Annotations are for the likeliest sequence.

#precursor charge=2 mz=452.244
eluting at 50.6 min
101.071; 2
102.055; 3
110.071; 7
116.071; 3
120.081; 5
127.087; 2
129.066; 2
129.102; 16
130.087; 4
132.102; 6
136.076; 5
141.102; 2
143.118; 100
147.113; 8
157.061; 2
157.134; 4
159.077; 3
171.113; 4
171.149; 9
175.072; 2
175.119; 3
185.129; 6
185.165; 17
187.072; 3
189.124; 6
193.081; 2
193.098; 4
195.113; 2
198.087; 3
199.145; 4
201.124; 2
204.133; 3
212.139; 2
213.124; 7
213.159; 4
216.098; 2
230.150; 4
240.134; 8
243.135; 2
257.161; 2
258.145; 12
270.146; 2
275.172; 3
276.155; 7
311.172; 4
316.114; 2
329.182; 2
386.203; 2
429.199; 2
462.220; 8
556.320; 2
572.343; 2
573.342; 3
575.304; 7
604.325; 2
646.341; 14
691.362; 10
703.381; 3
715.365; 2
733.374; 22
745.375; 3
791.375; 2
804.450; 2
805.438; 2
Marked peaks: y1+ 147.113, y2+ 276.155, y4+ 462.220, y5+ 575.304, y6+ 646.341, y7+ 733.374, b1+ 171.113, b2+ 258.145, b3+ 329.182, y1-H2O+ 129.102, y1-NH3+ 130.087, y7-H2O+ 715.365, b2-H2O+ 240.134, b3-H2O+ 311.172, a1+ 143.118, a2+ 230.150, AL-CO internal 157.134, SA internal 159.077, AL internal 185.129, GE internal 187.072, GEE internal 316.114, LGEE internal 429.199, immonium E 102.055
ID: [+57.0215]-ISALGEEK
ID confidence: likely
Neutral mass: 902.473 Da

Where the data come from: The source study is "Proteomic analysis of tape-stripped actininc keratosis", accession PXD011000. Sample organism: Homo sapiens. Sample conditions: material: skin stratum corneum (tape strip); clinical group: normal skin. The proteins were cleaved with trypsin. Spectra from Q Exactive, fragmentation method HCD.